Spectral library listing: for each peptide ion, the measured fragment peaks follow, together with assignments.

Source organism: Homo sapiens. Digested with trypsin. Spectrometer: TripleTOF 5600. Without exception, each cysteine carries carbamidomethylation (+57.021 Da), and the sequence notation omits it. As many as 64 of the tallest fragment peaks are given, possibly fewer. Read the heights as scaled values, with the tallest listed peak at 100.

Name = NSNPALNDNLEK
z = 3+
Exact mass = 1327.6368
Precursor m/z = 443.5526
mz|Int.|label
86.10|31|immonium L/I
147.11|23|y1
187.15|23|
201.13|11|
202.08|35|b2
229.12|15|
242.61|11|
258.14|11|y2-18
284.17|12|
299.10|11|b3-17
309.12|11|
316.13|23|b3
316.14|23|
329.20|17|
346.19|12|
354.13|15|
354.15|15|
355.19|13|
389.24|18|y3
395.17|13|b4-18
396.15|34|b4-17
412.21|15|
413.18|40|b4
413.22|17|
423.22|15|y7^2
434.22|13|
437.22|11|
450.16|12|
457.20|13|
457.24|14|
458.25|12|
459.24|11|
466.22|13|
467.19|28|b5-17
484.21|50|b5
484.25|11|
484.57|28|
489.24|13|
491.24|70|
491.25|38|
504.24|22|
507.27|19|y9^2
524.22|18|
549.28|12|
580.27|13|b6-17
601.29|13|y5-17
604.33|23|
618.30|25|y5
618.32|35|
625.29|12|internal-PALNDN
637.30|15|
649.30|15|
691.37|28|
699.34|12|
706.32|16|
715.32|22|y6-17
732.35|100|y6
732.38|35|
743.32|13|
828.41|30|y7-17
845.41|33|
845.45|35|y7
916.48|13|y8
Match confidence: 0.99

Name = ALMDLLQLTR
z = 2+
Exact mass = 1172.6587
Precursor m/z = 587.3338
mz|Int.|label
86.09|44|immonium L/I
157.14|44|
175.12|44|y1
185.13|34|
299.17|33|
340.18|44|
355.23|22|
370.17|22|
385.21|22|
389.25|25|y3
411.19|22|
437.22|22|
448.58|22|
459.17|22|
469.25|22|
482.30|22|
517.31|33|y4
518.14|22|
537.20|22|
609.24|22|
617.28|22|
630.39|89|y5
664.33|25|
695.38|22|
724.38|22|
732.35|22|
743.48|67|y6
770.38|22|
780.34|22|
793.42|39|
812.42|22|
840.47|22|
850.34|22|
856.41|22|
858.52|89|
942.48|22|
967.47|22|
989.54|100|y8
989.61|59|
1087.58|25|
1224.59|22|
Match confidence: 0.99